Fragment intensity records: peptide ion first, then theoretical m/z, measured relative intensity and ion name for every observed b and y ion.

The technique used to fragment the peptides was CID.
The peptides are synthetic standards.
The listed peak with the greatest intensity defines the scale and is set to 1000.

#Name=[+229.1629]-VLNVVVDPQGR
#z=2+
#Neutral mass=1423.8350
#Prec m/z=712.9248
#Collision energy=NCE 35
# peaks
(329.239,30) [b1]  (442.323,30) [b2]  (457.252,1000) [y4]  (492.267,10) [y9²⁺]  (556.366,40) [b3]
(572.279,10) [y5]  (655.434,60) [b4]  (671.347,20) [y6]  (754.502,60) [b5]  (770.416,20) [y7]
(853.571,40) [b6]  (869.484,10) [y8]  (968.598,890) [b7]  (983.527,30) [y9]  (1096.611,40) [y10]
$$$$

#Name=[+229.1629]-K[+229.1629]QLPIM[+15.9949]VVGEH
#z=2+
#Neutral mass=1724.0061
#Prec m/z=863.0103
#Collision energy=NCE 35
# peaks
(342.141,70) [y3]  (441.209,50) [y4]  (519.857,30) [b5²⁺]  (540.278,30) [y5]  (587.428,70) [b1]
(593.375,90) [b6²⁺]  (642.909,190) [b7²⁺]  (687.313,40) [y6]  (692.444,290) [b8²⁺]  (715.487,60) [b2]
(720.954,160) [b9²⁺]  (785.476,1000) [b10²⁺]  (800.397,80) [y7]  (828.571,280) [b3]  (897.450,70) [y8]
(1010.534,50) [y9]  (1038.708,80) [b5]  (1185.743,60) [b6]  (1284.811,60) [b7]  (1383.880,100) [b8]
(1440.901,20) [b9]  (1569.944,120) [b10]
$$$$

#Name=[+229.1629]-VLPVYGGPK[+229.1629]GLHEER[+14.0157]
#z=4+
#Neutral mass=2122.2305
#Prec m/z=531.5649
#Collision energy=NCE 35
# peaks
(189.135,30) [y1]  (292.643,90) [y4²⁺]  (318.177,100) [y2]  (329.239,50) [b1]  (349.185,10) [y5²⁺]
(377.696,30) [y6²⁺]  (403.570,210) [y8³⁺]  (422.577,190) [y9³⁺]  (441.584,160) [y10³⁺]  (442.323,580) [b2]
(447.220,60) [y3]  (495.939,660) [y11³⁺]  (539.375,20) [b3]  (556.325,30) [y7²⁺]  (559.680,120) [b12³⁺]
(561.312,60) [y13³⁺]  (584.279,160) [y4]  (599.007,10) [y14³⁺]  (602.694,180) [b13³⁺]  (604.851,460) [y8²⁺]
(633.362,290) [y9²⁺]  (638.444,790) [b4]  (645.708,90) [b14³⁺]  (661.873,630) [y10²⁺]  (685.434,30) [b9²⁺]
(697.363,30) [y5]  (713.945,110) [b10²⁺]  (743.404,1000) [y11²⁺]  (754.384,40) [y6]  (770.487,80) [b11²⁺]
(792.938,50) [y12²⁺]  (801.507,70) [b5]  (841.465,20) [y13²⁺]  (858.529,40) [b6]  (915.550,50) [b7]
$$$$

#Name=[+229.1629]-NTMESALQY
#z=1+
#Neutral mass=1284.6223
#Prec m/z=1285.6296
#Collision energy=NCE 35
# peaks
(445.261,40) [b2]  (576.301,70) [b3]  (705.344,260) [b4]  (792.376,270) [b5]  (863.413,580) [b6]
(976.497,750) [b7]  (1104.556,1000) [b8]
$$$$

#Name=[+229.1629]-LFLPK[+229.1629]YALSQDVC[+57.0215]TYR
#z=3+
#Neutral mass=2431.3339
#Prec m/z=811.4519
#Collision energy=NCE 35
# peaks
(338.182,20) [y2]  (343.254,110) [b1]  (439.230,10) [y3]  (490.323,160) [b2]  (529.362,120) [b5²⁺]
(599.261,40) [y4]  (603.407,210) [b3]  (606.788,20) [y10²⁺]  (610.894,190) [b6²⁺]  (646.413,230) [b7²⁺]
(688.319,20) [y11²⁺]  (698.329,530) [y5]  (700.460,20) [b4]  (702.955,180) [b8²⁺]  (746.471,80) [b9²⁺]
(866.948,70) [y12²⁺]  (868.013,1000) [b11²⁺]  (915.474,430) [y13²⁺]  (917.548,100) [b12²⁺]  (941.415,60) [y7]
(972.017,150) [y14²⁺]  (997.563,80) [b13²⁺]  (1028.447,160) [y8]  (1045.551,350) [y15²⁺]  (1048.087,70) [b14²⁺]
(1057.717,10) [b5]  (1129.618,130) [b15²⁺]  (1141.531,110) [y9]  (1212.568,70) [y10]  (1375.631,50) [y11]
(1491.934,10) [b9]  (1829.942,10) [y13]
$$$$

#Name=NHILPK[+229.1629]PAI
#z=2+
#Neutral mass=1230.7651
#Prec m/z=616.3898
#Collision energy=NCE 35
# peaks
(252.109,210) [b2]  (300.192,20) [y3]  (329.228,10) [y4²⁺]  (365.193,460) [b3]  (377.755,20) [y5²⁺]
(434.297,20) [y6²⁺]  (466.798,220) [b6²⁺]  (478.277,490) [b4]  (490.839,30) [y7²⁺]  (515.324,70) [b7²⁺]
(550.843,240) [b8²⁺]  (559.368,270) [y8²⁺]  (575.330,20) [b5]  (657.450,30) [y4]  (754.502,1000) [y5]
(867.586,550) [y6]  (932.588,40) [b6]  (980.671,240) [y7]
$$$$